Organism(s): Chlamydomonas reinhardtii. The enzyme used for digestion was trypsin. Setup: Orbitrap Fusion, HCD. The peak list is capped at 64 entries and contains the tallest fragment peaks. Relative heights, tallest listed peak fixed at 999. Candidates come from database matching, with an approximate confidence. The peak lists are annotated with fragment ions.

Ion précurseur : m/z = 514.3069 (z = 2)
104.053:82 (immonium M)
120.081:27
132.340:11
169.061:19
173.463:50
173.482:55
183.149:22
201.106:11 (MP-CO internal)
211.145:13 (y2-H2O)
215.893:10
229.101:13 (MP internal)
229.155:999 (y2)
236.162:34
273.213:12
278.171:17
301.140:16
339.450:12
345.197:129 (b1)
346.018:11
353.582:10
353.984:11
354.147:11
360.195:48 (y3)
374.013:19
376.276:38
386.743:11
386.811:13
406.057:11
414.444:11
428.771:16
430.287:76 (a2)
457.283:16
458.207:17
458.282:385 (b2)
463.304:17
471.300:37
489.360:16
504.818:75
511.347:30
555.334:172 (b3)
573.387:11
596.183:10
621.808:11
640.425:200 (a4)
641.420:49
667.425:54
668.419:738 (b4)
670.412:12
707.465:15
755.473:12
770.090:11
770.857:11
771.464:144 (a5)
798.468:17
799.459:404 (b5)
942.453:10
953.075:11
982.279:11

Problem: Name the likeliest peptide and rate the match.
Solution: (+229.16)-DIPIMPL
Match confidence: 0.90
Other possibilities: none in contention

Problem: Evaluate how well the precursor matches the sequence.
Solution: The calculated m/z comes out at 514.3066, for an error of +0.6 ppm.